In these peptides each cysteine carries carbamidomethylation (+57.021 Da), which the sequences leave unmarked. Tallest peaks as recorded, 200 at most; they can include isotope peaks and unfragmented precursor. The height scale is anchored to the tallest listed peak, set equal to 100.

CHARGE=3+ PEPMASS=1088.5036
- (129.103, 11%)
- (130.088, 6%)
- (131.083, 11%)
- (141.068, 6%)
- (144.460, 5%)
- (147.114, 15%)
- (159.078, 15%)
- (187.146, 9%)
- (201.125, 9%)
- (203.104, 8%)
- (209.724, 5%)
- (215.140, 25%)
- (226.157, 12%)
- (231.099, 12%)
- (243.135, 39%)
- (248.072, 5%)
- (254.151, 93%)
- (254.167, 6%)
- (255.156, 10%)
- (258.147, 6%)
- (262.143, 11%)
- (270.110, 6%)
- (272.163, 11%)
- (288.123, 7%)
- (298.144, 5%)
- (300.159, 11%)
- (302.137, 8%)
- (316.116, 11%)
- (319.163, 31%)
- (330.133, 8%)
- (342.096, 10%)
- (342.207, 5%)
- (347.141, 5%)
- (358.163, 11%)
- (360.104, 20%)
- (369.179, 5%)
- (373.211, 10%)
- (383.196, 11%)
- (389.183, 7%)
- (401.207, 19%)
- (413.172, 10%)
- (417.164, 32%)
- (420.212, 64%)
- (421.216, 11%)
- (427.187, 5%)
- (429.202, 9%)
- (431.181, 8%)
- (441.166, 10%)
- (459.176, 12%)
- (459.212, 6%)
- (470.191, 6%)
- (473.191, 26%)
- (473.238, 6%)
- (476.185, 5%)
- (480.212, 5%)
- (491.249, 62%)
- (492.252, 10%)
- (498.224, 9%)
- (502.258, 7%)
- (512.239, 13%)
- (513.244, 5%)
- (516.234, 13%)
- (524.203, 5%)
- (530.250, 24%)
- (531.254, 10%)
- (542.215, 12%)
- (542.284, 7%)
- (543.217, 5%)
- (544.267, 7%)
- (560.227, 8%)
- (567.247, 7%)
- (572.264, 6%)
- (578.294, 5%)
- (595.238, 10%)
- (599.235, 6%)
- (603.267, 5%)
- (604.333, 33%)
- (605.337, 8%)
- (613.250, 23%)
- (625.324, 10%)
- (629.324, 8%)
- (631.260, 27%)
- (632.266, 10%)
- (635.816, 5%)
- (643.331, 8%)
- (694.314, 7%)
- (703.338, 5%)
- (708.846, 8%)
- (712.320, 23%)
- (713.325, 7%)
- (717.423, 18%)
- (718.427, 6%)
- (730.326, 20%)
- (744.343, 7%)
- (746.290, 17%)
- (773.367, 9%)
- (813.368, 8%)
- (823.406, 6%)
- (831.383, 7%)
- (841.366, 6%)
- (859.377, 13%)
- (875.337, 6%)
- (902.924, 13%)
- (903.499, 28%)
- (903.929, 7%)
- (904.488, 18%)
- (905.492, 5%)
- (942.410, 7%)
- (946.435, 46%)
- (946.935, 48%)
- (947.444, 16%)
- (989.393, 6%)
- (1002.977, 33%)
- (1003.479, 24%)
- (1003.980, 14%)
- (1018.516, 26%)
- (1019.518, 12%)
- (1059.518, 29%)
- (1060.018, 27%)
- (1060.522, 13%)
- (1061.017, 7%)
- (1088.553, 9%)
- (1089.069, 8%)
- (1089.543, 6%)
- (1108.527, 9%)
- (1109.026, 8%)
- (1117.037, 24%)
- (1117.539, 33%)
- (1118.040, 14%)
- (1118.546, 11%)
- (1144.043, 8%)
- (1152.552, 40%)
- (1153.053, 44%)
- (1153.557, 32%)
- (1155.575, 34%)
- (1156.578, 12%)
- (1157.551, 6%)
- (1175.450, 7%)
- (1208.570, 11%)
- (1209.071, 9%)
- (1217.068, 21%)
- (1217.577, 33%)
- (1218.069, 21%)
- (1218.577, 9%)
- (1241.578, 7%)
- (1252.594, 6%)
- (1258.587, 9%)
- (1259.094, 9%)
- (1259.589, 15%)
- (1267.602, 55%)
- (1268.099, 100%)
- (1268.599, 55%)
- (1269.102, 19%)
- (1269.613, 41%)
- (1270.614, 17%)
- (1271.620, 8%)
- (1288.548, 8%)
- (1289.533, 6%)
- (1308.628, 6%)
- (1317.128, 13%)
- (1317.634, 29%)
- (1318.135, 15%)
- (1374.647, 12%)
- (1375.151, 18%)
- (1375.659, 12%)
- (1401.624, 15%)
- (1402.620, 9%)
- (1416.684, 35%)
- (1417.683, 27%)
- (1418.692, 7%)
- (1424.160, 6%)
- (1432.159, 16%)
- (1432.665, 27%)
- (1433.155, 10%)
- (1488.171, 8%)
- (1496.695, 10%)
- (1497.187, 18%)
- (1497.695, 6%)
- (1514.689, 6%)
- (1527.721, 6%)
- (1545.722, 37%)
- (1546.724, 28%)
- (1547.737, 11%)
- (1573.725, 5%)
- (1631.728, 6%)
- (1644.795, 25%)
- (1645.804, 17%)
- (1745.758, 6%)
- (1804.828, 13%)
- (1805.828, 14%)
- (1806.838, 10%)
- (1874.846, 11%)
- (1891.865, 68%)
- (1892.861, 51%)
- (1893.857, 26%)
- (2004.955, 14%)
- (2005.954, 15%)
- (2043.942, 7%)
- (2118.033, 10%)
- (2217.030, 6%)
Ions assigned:
- y1-H2O, 129.103
- y1-NH3, 130.088
- a2, 131.083
- b2-H2O, 141.068
- y1, 147.114
- b2, 159.078
- internal TL-CO, 187.146
- internal VT, 201.125
- internal TE-CO, 203.104
- internal TL, 215.140
- internal TE, 231.099
- internal LE, 243.135
- internal SC, 248.072
- b3-H2O, 254.151
- b3-H2O 13C, 255.156
- y2, 262.143
- b3, 272.163
- internal ADL, 300.159
- y3-NH3, 302.137
- internal EAD, 316.116
- y3, 319.163
- internal DDV, 330.133
- internal EDD-H2O, 342.096
- internal DLI, 342.207
- internal SCV, 347.141
- internal LED, 358.163
- internal EDD, 360.104
- a4, 373.211
- b4-H2O, 383.196
- b4, 401.207
- internal TEAD, 417.164
- y4, 420.212
- y4 13C, 421.216
- internal EADL, 429.202
- internal DDVT, 431.181
- internal EDDV, 459.176
- internal TLED, 459.212
- internal LEDD, 473.191
- y5-H2O, 473.238
- internal SCVE, 476.185
- y5, 491.249
- y5 13C, 492.252
- b5-H2O, 498.224
- b5, 516.234
- y11²⁺, 578.294
- a6, 603.267
- y6, 604.333
- y6 13C, 605.337
- b6-H2O, 613.250
- b6, 631.260
- b6 13C, 632.266
- y13²⁺, 708.846
- b7-H2O, 712.320
- b7-H2O 13C, 713.325
- y7, 717.423
- y7 13C, 718.427
- b7, 730.326
- y14²⁺, 773.367
- b8-H2O, 813.368
- b8, 831.383
- y16²⁺, 902.924
- b9-H2O, 942.410
- y17²⁺, 946.435
- y17²⁺ 13C, 946.935
- y17²⁺ 13C2, 947.444
- y18²⁺, 1002.977
- y18²⁺ 13C, 1003.479
- y18²⁺ 13C2, 1003.980
- y10, 1018.516
- y10 13C, 1019.518
- y19²⁺, 1059.518
- y19²⁺ 13C, 1060.018
- y19²⁺ 13C2, 1060.522
- y19²⁺ 13C3, 1061.017
- y20-NH3²⁺, 1108.527
- y20-NH3²⁺ 13C, 1109.026
- y20²⁺, 1117.037
- y20²⁺ 13C, 1117.539
- y20²⁺ 13C2, 1118.040
- y20²⁺ 13C3, 1118.546
- y21-NH3²⁺, 1144.043
- y21²⁺, 1152.552
- y21²⁺ 13C, 1153.053
- y21²⁺ 13C2, 1153.557
- y11, 1155.575
- y11 13C, 1156.578
- y22-NH3²⁺, 1208.570
- y22-NH3²⁺ 13C, 1209.071
- y22²⁺, 1217.068
- y22²⁺ 13C, 1217.577
- y22²⁺ 13C2, 1218.069
- y22²⁺ 13C3, 1218.577
- b12-H2O, 1241.578
- y12-NH3, 1252.594
- y23-H2O²⁺, 1258.587
- y23-H2O²⁺ 13C, 1259.094
- b12, 1259.589
- y23²⁺, 1267.602
- y23²⁺ 13C, 1268.099
- y23²⁺ 13C2, 1268.599
- y23²⁺ 13C3, 1269.102
- y24-NH3²⁺, 1308.628
- y24²⁺, 1317.128
- y24²⁺ 13C, 1317.634
- y24²⁺ 13C2, 1318.135
- y25²⁺, 1374.647
- y25²⁺ 13C, 1375.151
- y25²⁺ 13C2, 1375.659
- y13, 1416.684
- y13 13C, 1417.683
- y13 13C2, 1418.692
- y26²⁺, 1432.159
- y26²⁺ 13C, 1432.665
- y26²⁺ 13C2, 1433.155
- y27-NH3²⁺, 1488.171
- y27²⁺, 1496.695
- y27²⁺ 13C, 1497.187
- y27²⁺ 13C2, 1497.695
- y14-H2O, 1527.721
- y14, 1545.722
- y14 13C, 1546.724
- y14 13C2, 1547.737
- y15, 1644.795
- y15 13C, 1645.804
- y16, 1804.828
- y16 13C, 1805.828
- y16 13C2, 1806.838
- y17-NH3, 1874.846
- y17, 1891.865
- y17 13C, 1892.861
- y17 13C2, 1893.857
- y18, 2004.955
- y18 13C, 2005.954
- y19, 2118.033
Top hit: GTLEDDVTEADLISCVEFNHDGELLATGDK [confident, 99%]
Modifications: only the fixed ones
Mass error: +2.0 ppm
Backbone bonds with an ion: 25 of 29
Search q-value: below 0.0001
Precursor neutral mass: 3262.489 Da

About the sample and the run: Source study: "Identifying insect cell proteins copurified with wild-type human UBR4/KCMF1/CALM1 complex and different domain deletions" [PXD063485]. The analysed material came from Trichoplusia ni. Digestion of the proteins employed trypsin. Acquisition details: instrument Orbitrap Exploris 480, fragmentation HCD.